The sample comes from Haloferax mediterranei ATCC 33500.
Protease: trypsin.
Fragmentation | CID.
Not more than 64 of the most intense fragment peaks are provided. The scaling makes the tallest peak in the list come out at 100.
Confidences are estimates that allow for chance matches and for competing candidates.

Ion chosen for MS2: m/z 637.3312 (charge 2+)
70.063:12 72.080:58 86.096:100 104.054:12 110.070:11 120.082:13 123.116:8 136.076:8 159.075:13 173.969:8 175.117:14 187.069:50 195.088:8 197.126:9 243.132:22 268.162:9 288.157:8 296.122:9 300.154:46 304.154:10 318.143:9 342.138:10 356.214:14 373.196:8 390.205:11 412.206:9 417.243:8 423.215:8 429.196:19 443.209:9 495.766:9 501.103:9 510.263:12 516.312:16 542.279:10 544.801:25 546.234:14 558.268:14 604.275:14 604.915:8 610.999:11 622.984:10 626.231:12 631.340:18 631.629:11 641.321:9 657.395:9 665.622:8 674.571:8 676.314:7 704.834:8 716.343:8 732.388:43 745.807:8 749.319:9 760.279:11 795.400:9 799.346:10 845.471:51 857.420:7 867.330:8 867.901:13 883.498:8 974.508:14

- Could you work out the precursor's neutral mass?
  The m/z less the proton mass (1.00728), all multiplied by 2, is 1272.648 Da.

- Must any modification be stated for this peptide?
  No, nothing to report.

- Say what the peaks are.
  72.08	V immonium
86.10	L/I immonium
159.08	a2
175.12	y1
187.07	b2
243.13	internal EL
300.15	b3
356.21	internal LEL
417.24	y3
429.20	b4
516.31	y4
542.28	b5
631.34	y5
732.39	y6
845.47	y7
857.42	b8
974.51	y8

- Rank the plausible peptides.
  * GELELTDVLER (0.90)